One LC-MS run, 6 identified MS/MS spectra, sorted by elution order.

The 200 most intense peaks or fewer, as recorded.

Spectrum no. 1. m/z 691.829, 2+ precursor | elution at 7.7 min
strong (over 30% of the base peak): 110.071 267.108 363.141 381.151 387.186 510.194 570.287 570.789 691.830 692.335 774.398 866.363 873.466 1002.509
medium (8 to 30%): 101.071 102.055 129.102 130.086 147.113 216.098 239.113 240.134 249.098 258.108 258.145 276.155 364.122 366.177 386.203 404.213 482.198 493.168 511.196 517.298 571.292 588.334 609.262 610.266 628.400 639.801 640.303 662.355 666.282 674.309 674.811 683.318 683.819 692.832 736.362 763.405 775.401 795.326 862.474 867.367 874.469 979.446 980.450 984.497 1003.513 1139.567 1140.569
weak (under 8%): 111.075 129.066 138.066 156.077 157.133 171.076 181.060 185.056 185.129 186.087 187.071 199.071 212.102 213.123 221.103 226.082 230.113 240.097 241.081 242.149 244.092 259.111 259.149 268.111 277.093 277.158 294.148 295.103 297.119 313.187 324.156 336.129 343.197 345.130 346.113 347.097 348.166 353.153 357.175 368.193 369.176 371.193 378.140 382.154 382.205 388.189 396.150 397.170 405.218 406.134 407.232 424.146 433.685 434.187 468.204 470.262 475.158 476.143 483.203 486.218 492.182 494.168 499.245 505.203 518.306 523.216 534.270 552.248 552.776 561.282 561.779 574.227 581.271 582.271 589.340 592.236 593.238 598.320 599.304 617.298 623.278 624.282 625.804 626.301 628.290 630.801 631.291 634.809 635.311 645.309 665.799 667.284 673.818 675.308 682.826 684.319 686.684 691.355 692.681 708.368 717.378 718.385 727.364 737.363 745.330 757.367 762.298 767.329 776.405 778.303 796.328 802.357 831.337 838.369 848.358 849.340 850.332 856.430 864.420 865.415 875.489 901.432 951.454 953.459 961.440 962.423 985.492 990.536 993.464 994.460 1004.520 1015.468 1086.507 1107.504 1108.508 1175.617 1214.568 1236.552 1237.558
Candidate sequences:
1) NQ[Deamidated]HEVGEAIQEK (95%)
Formula: C57H91N17O23; Calculated monoisotopic mass: 1381.6474 Da
What each peak is: 147.113 (y1), 276.155 (y2), 404.213 (y3), 517.298 (y4), 588.334 (y5), 717.378 (y6), 774.398 (y7), 873.466 (y8), 1002.509 (y9), 1139.567 (y10), 570.287 (y10++), 634.809 (y11++), 244.092 (b2), 381.151 (b3), 510.194 (b4), 609.262 (b5), 666.282 (b6), 795.326 (b7), 866.363 (b8), 433.685 (b8++), 979.446 (b9), 1107.504 (b10), 1236.552 (b11), 129.102 (y1-H2O), 130.086 (y1-NH3), 258.145 (y2-H2O), 386.203 (y3-H2O), 387.186 (y3-NH3), 757.367 (y7-NH3), 984.497 (y9-H2O), 561.282 (y10-H2O++), 561.779 (y10-NH3++), 625.804 (y11-H2O++), 226.082 (b2-H2O), 363.141 (b3-H2O), 364.122 (b3-NH3), 492.182 (b4-H2O), 493.168 (b4-NH3), 592.236 (b5-NH3), 778.303 (b7-NH3), 848.358 (b8-H2O), 849.340 (b8-NH3), 961.440 (b9-H2O), 962.423 (b9-NH3), 216.098 (a2), 353.153 (a3), 482.198 (a4), 581.271 (a5), 767.329 (a7), 838.369 (a8), 951.454 (a9), 682.826 (parent-H2O++), 683.318 (parent-NH3++), 691.830 (parent++), 157.133 (int. AI-CO), 185.129 (int. AI), 187.071 (int. GE), 230.113 (int. QE-CO), 239.113 (int. Q[Deamidated]H-CO), 240.097 (int. QE-H2O), 242.149 (int. IQ), 258.108 (int. QE), 267.108 (int. Q[Deamidated]H), 313.187 (int. AIQ), 348.166 (int. HEV-H2O), 357.175 (int. VGEA), 366.177 (int. HEV), 371.193 (int. IQE), 378.140 (int. Q[Deamidated]HE-H2O), 396.150 (int. Q[Deamidated]HE), 101.071 (imm Q), 102.055 (imm E), 110.071 (imm H), 111.075 (imm H M+1), 259.111 (int. QE M+1), 259.149 (y2-H2O M+1), 268.111 (int. Q[Deamidated]H M+1), 277.158 (y2 M+1), 382.154 (b3 M+1), 388.189 (y3-NH3 M+1), 405.218 (y3 M+1), 434.187 (b8++ M+1), 483.203 (a4 M+1), 494.168 (b4-NH3 M+1), 511.196 (b4 M+1), 518.306 (y4 M+1), 570.789 (y10++ M+1), 571.292 (y10++ M+2), 582.271 (a5 M+1), 589.340 (y5 M+1), 593.238 (b5-NH3 M+1), 610.266 (b5 M+1), 626.301 (y11-H2O++ M+1), 635.311 (y11++ M+1), 667.284 (b6 M+1), 683.819 (parent-NH3++ M+1), 684.319 (parent-NH3++ M+2), 692.335 (parent++ M+1), 692.832 (parent++ M+2), 718.385 (y6 M+1), 775.401 (y7 M+1), 776.405 (y7 M+2), 796.328 (b7 M+1), 867.367 (b8 M+1), 874.469 (y8 M+1), 980.450 (b9 M+1), 985.492 (y9-H2O M+1), 1003.513 (y9 M+1), 1004.520 (y9 M+2), 1108.508 (b10 M+1), 1140.569 (y10 M+1), 1237.558 (b11 M+1)

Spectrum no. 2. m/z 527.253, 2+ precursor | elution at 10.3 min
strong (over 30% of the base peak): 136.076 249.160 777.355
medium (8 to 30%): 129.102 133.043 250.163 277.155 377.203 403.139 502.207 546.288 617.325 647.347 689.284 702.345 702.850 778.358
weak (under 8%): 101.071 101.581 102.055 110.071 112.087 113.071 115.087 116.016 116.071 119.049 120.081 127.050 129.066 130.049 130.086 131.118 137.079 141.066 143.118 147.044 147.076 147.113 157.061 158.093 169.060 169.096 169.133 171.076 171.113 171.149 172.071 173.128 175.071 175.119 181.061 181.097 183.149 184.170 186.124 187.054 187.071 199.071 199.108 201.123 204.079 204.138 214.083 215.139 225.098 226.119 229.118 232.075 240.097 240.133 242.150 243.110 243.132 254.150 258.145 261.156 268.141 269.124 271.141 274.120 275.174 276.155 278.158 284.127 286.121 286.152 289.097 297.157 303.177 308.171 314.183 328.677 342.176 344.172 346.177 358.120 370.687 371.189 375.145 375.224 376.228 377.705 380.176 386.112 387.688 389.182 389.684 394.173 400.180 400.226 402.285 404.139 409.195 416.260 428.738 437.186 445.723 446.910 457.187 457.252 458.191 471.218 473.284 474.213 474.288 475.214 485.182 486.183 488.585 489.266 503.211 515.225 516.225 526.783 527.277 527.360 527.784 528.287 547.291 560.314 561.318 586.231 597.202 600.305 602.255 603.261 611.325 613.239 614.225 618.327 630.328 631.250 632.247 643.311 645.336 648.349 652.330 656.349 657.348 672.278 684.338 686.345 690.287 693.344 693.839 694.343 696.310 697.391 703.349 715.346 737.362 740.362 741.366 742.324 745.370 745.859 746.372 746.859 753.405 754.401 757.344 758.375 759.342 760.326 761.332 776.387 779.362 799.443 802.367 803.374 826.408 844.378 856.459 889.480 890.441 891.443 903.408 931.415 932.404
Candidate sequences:
1) YIC[Carbamidomethyl]AGNVEK (99%)
Formula: C45H72N12O15S; Calculated monoisotopic mass: 1052.4961 Da
What each peak is: 147.113 (y1), 276.155 (y2), 375.224 (y3), 489.266 (y4), 546.288 (y5), 617.325 (y6), 777.355 (y7), 389.182 (y7++), 890.441 (y8), 445.723 (y8++), 277.155 (b2), 437.186 (b3), 129.102 (y1-H2O), 130.086 (y1-NH3), 258.145 (y2-H2O), 759.342 (y7-H2O), 760.326 (y7-NH3), 380.176 (y7-H2O++), 249.160 (a2), 409.195 (a3), 101.071 (int. AG-CO), 129.066 (int. AG), 172.071 (int. GN), 201.123 (int. VE-CO), 204.079 (int. C[Carbamidomethyl]A-CO), 229.118 (int. VE), 232.075 (int. C[Carbamidomethyl]A), 243.110 (int. AGN), 271.141 (int. GNV), 274.120 (int. IC[Carbamidomethyl]), 289.097 (int. C[Carbamidomethyl]AG), 342.176 (int. AGNV), 400.180 (int. GNVE), 403.139 (int. C[Carbamidomethyl]AGN), 102.055 (imm E), 133.043 (imm C(cam)), 136.076 (imm Y), 137.079 (imm Y M+1), 250.163 (a2 M+1), 278.158 (b2 M+1), 376.228 (y3 M+1), 389.684 (y7++ M+1), 404.139 (int. C[Carbamidomethyl]AGN M+1), 547.291 (y5 M+1), 618.327 (y6 M+1), 761.332 (y7-NH3 M+1), 778.358 (y7 M+1), 779.362 (y7 M+2), 891.443 (y8 M+1)

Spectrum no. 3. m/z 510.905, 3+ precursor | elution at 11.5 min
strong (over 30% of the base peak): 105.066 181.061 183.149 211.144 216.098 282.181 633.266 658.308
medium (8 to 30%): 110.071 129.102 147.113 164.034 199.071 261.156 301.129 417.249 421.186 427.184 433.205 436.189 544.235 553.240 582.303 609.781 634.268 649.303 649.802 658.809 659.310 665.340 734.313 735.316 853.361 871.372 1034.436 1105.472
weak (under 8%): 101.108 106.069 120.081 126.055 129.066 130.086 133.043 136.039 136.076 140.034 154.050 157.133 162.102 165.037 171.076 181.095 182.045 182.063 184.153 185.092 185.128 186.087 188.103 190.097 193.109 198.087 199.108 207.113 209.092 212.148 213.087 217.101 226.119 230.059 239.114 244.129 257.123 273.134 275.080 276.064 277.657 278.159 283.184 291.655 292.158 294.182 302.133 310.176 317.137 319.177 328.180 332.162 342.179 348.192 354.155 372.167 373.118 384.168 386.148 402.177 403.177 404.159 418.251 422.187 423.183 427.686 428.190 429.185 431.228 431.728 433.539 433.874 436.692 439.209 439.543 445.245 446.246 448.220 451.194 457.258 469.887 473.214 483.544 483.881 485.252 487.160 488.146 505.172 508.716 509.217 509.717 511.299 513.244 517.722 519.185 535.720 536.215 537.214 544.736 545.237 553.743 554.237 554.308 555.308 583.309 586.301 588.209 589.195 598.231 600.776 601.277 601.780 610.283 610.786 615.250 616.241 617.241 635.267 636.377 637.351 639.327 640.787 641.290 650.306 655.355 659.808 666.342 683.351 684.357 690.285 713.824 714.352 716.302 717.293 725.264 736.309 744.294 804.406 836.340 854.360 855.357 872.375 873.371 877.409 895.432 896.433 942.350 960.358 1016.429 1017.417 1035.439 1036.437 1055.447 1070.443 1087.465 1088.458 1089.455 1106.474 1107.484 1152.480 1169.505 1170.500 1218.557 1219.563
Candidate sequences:
1) SQPLAYHTPDC[Carbamidomethyl]NK (99%)
Formula: C65H99N19O22S; Calculated monoisotopic mass: 1529.6933 Da
What each peak is: 147.113 (y1), 261.156 (y2), 421.186 (y3), 536.215 (y4), 633.266 (y5), 317.137 (y5++), 734.313 (y6), 871.372 (y7), 436.189 (y7++), 1034.436 (y8), 517.722 (y8++), 1105.472 (y9), 553.240 (y9++), 1218.557 (y10), 609.781 (y10++), 658.308 (y11++), 439.209 (y11+++), 216.098 (b2), 129.102 (y1-H2O), 130.086 (y1-NH3), 244.129 (y2-NH3), 403.177 (y3-H2O), 404.159 (y3-NH3), 519.185 (y4-NH3), 615.250 (y5-H2O), 616.241 (y5-NH3), 716.302 (y6-H2O), 717.293 (y6-NH3), 853.361 (y7-H2O), 427.184 (y7-H2O++), 1016.429 (y8-H2O), 1017.417 (y8-NH3), 508.716 (y8-H2O++), 1087.465 (y9-H2O), 544.235 (y9-H2O++), 600.776 (y10-H2O++), 649.303 (y11-H2O++), 713.824 (y12-NH3++), 198.087 (b2-H2O), 199.071 (b2-NH3), 188.103 (a2), 157.133 (int. LA-CO), 183.149 (int. PL-CO), 185.092 (int. PD-CO), 185.128 (int. LA), 199.108 (int. TP), 211.144 (int. PL), 213.087 (int. PD), 226.119 (int. QP), 239.114 (int. HT), 273.134 (int. YH-CO), 275.080 (int. C[Carbamidomethyl]N), 276.064 (int. DC[Carbamidomethyl]), 282.181 (int. PLA), 301.129 (int. YH), 348.192 (int. LAY), 372.167 (int. AYH), 373.118 (int. PDC[Carbamidomethyl]), 384.168 (int. YHT-H2O), 402.177 (int. YHT), 445.245 (int. PLAY), 451.194 (int. HTPD), 473.214 (int. AYHT), 485.252 (int. LAYH), 487.160 (int. PDC[Carbamidomethyl]N), 582.303 (int. PLAYH), 683.351 (int. PLAYHT), 101.108 (imm K), 110.071 (imm H), 133.043 (imm C(cam)), 136.076 (imm Y), 184.153 (int. PL-CO M+1), 212.148 (int. PL M+1), 217.101 (b2 M+1), 283.184 (int. PLA M+1), 302.133 (int. YH M+1), 422.187 (y3 M+1), 427.686 (y7-H2O++ M+1), 428.190 (y7-H2O++ M+2), 436.692 (y7++ M+1), 439.543 (y11+++ M+1), 446.246 (int. PLAY M+1), 509.217 (y8-H2O++ M+1), 509.717 (y8-H2O++ M+2), 537.214 (y4 M+1), 544.736 (y9-H2O++ M+1), 545.237 (y9-H2O++ M+2), 553.743 (y9++ M+1), 583.309 (int. PLAYH M+1), 601.277 (y10-H2O++ M+1), 601.780 (y10-H2O++ M+2), 610.283 (y10++ M+1), 610.786 (y10++ M+2), 617.241 (y5-NH3 M+1), 634.268 (y5 M+1), 635.267 (y5 M+2), 649.802 (y11-H2O++ M+1), 650.306 (y11-H2O++ M+2), 658.809 (y11++ M+1), 659.310 (y11++ M+2), 659.808 (y11++ M+3), 684.357 (int. PLAYHT M+1), 735.316 (y6 M+1), 854.360 (y7-H2O M+1), 855.357 (y7-H2O M+2), 872.375 (y7 M+1), 873.371 (y7 M+2), 1035.439 (y8 M+1), 1036.437 (y8 M+2), 1106.474 (y9 M+1), 1107.484 (y9 M+2), 1219.563 (y10 M+1)

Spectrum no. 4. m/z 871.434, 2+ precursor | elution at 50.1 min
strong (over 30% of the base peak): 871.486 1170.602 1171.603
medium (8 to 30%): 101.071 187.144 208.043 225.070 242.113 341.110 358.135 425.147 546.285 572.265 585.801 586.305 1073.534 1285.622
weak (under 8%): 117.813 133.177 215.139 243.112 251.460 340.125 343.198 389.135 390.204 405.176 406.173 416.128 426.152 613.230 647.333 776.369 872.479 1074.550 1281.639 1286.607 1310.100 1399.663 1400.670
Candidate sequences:
1) TLQNDPPSLETGVQDK (99%)
Formula: C73H120N20O29; Calculated monoisotopic mass: 1740.8530 Da
What each peak is: 546.285 (y5), 647.333 (y6), 776.369 (y7), 1073.534 (y10), 1170.602 (y11), 585.801 (y11++), 1285.622 (y12), 1399.663 (y13), 215.139 (b2), 343.198 (b3), 572.265 (b5), 187.144 (a2), 358.135 (int. QND), 101.071 (imm Q), 586.305 (y11++ M+1), 1171.603 (y11 M+1), 1400.670 (y13 M+1)

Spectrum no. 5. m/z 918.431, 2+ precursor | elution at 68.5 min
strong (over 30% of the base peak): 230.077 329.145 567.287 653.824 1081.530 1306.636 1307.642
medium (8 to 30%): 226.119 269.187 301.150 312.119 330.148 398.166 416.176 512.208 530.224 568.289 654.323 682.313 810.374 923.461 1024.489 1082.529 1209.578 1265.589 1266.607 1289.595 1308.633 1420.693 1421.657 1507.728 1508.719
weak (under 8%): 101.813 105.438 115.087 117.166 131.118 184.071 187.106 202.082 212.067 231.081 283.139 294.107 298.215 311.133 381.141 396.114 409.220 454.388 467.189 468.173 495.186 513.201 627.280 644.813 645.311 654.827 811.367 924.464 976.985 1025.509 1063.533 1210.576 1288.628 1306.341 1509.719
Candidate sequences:
1) NDVSNPQGTLQDGTSRF (99%)
Formula: C75H118N24O30; Calculated monoisotopic mass: 1834.8446 Da
What each peak is: 409.220 (y3), 567.287 (y5), 682.313 (y6), 810.374 (y7), 923.461 (y8), 1024.489 (y9), 1081.530 (y10), 1209.578 (y11), 1306.636 (y12), 653.824 (y12++), 1420.693 (y13), 1507.728 (y14), 230.077 (b2), 329.145 (b3), 416.176 (b4), 530.224 (b5), 627.280 (b6), 1063.533 (y10-H2O), 1288.628 (y12-H2O), 1289.595 (y12-NH3), 644.813 (y12-H2O++), 645.311 (y12-NH3++), 212.067 (b2-H2O), 311.133 (b3-H2O), 312.119 (b3-NH3), 398.166 (b4-H2O), 512.208 (b5-H2O), 513.201 (b5-NH3), 202.082 (a2), 301.150 (a3), 187.106 (int. VS), 226.119 (int. PQ), 283.139 (int. PQG), 231.081 (b2 M+1), 330.148 (b3 M+1), 568.289 (y5 M+1), 654.323 (y12++ M+1), 654.827 (y12++ M+2), 924.464 (y8 M+1), 1082.529 (y10 M+1), 1210.576 (y11 M+1), 1307.642 (y12 M+1)

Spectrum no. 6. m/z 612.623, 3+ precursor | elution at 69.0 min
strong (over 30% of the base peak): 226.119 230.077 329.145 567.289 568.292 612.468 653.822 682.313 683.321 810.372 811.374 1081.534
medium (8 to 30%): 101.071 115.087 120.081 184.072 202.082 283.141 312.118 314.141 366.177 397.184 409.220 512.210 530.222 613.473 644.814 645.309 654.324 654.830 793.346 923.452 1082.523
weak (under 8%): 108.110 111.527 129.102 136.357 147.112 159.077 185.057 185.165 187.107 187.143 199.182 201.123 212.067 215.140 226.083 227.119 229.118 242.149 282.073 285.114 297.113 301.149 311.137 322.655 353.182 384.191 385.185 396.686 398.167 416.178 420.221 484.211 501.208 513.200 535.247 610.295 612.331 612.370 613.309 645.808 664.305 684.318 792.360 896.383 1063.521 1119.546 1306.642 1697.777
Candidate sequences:
1) NDVSNPQGTLQDGTSRF (99%)
Formula: C75H118N24O30; Calculated monoisotopic mass: 1834.8446 Da
What each peak is: 409.220 (y3), 567.289 (y5), 682.313 (y6), 810.372 (y7), 923.452 (y8), 1081.534 (y10), 1306.642 (y12), 653.822 (y12++), 230.077 (b2), 329.145 (b3), 416.178 (b4), 530.222 (b5), 664.305 (y6-H2O), 792.360 (y7-H2O), 793.346 (y7-NH3), 396.686 (y7-H2O++), 1063.521 (y10-H2O), 644.814 (y12-H2O++), 645.309 (y12-NH3++), 212.067 (b2-H2O), 311.137 (b3-H2O), 312.118 (b3-NH3), 398.167 (b4-H2O), 512.210 (b5-H2O), 513.200 (b5-NH3), 896.383 (b9-NH3), 202.082 (a2), 301.149 (a3), 159.077 (int. GT), 187.107 (int. VS), 187.143 (int. TL-CO), 215.140 (int. TL), 226.119 (int. PQ), 242.149 (int. LQ), 283.141 (int. PQG), 397.184 (int. NPQG), 101.071 (imm Q), 120.081 (imm F), 568.292 (y5 M+1), 645.808 (y12-NH3++ M+1), 654.324 (y12++ M+1), 654.830 (y12++ M+2), 683.321 (y6 M+1), 684.318 (y6 M+2), 811.374 (y7 M+1)

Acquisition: The sample analysed here came from Homo sapiens. Dissociation method: HCD.